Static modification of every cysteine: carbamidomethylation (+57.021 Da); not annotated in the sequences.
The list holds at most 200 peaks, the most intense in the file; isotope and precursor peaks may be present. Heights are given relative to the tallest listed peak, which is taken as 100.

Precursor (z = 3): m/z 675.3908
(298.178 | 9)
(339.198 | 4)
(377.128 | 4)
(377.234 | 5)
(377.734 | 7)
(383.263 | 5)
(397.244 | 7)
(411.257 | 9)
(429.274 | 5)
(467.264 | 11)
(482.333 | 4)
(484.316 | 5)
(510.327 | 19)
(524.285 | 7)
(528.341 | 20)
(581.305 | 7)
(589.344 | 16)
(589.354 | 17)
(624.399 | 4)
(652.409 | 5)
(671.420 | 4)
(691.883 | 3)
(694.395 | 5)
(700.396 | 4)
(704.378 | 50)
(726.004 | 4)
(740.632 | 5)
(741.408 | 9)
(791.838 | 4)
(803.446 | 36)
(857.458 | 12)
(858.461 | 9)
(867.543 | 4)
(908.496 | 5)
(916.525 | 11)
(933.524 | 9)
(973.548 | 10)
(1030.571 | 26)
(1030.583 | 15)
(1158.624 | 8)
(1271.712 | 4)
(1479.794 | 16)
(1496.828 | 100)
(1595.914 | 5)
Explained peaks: [(589.34, "y5"), (704.38, "y6"), (803.45, "y7"), (916.53, "y8"), (973.55, "y9"), (1030.57, "y10"), (1158.62, "y11"), (1271.71, "y12"), (700.40, "y13^2"), (1496.83, "y14"), (1595.91, "y15"), (429.27, "b4"), (528.34, "b5"), (691.88, "y13-17^2"), (1479.79, "y14-17"), (298.18, "b3-18"), (411.26, "b4-18"), (510.33, "b5-18"), (467.26, "PQLQ internal"), (524.29, "PQLQG internal"), (581.31, "PQLQGG internal")]
Top candidate: TLTLVPQLQGGLVDGMILR (firm)
Modified residues: none
Chemical formula: C90H158N24O26S
Mass error: +0.3 ppm
Intensity explained: 71%
Bond coverage: 11 of 18
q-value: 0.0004
Protein match: Tail fiber protein (A0A6M4B7C7)
Position in protein: 281-299
Termini: one end was not made by the enzyme
Order not shown by the fragments: T1-L4, G15-R19

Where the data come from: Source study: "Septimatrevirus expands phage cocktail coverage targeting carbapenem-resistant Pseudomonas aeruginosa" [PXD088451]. Cleavage enzyme: trypsin. Analysis was carried out on timsTOF HT.